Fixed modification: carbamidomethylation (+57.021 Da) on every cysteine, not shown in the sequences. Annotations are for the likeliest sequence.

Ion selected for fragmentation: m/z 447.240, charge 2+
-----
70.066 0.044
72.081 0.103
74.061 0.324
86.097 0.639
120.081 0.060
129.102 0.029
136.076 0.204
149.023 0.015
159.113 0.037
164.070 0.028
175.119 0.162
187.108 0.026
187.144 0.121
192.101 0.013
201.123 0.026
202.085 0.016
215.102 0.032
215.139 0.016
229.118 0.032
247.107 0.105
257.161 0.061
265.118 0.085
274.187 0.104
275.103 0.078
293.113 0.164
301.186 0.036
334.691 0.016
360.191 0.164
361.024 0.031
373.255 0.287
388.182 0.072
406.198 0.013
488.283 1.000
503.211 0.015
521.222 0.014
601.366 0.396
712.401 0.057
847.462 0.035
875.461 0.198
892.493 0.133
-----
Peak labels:
175.119 y1 +R
274.187 y2 +V
373.255 y3 +V
488.283 y4 +D
601.366 y5 +I
301.186 y5^2
293.113 b2 +YT(fo)
406.198 b3 +I
521.222 b4 +D
257.161 y2-17
712.401 y6-18
275.103 b2-18
388.182 b3-18
503.211 b4-18
265.118 a2
187.108 int DV-28
201.123 int ID-28
215.102 int DV
229.118 int ID
72.081 immonium V
86.097 immonium L/I
136.076 immonium Y
Putative IDs:
1. YT(fo)IDVVR, 80%
2. (fo)-YTIDVVR, 10%
The site of the modification is ambiguous.
Measured neutral mass: 892.465 Da

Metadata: The specimen is from Arabidopsis thaliana. Sample conditions: strain: Col-0; material: root; treatment: biotin 150 µM, 1 h; extract: streptavidin pull-down of biotinylated proteins. Peptides were produced with trypsin as the protease. The mass spectrometer was Q Exactive HF. The software merged each recognised isotope cluster into one peak at charge 1.